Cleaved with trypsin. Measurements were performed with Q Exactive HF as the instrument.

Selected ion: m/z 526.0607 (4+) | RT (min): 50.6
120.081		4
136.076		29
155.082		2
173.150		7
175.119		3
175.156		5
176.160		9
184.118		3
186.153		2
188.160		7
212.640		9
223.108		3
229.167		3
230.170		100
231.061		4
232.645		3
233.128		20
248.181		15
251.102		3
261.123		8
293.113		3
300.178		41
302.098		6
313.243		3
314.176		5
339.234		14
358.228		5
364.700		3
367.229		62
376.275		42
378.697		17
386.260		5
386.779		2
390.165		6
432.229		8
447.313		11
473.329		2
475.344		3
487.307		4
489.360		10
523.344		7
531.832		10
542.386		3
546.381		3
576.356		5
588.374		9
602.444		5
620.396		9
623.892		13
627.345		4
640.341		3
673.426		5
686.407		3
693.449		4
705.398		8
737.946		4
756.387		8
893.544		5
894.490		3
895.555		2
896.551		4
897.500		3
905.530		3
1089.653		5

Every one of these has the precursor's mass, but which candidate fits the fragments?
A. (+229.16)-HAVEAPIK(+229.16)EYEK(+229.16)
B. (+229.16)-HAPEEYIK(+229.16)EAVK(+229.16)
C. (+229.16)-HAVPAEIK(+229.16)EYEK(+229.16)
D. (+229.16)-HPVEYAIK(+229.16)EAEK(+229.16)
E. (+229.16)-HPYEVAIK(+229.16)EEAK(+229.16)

Option E, (+229.16)-HPYEVAIK(+229.16)EEAK(+229.16). b and y ions that find a matching peak: 3 for A, 5 for B, 3 for C, 9 for D and 16 for E.

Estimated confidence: very high, 99%
Fragment ions: immonium Y at 136.076, b1++ at 184.118, intact tag at 230.170, b2++ at 232.645, int. PY-CO at 233.128, int. PY at 261.123, int. YE at 293.113, b3++ at 314.176, a1 at 339.234, b1 at 367.229, y1 at 376.275, b4++ at 378.697, int. PYE at 390.165, y2 at 447.313, int. K(+229.16)E at 487.307, y5++ at 531.832, int. AIK(+229.16) at 542.386, y3 at 576.356, y6++ at 588.374, y7++ at 623.892, b3 at 627.345, y8++ at 673.426, y4 at 705.398, y9++ at 737.946, b4 at 756.387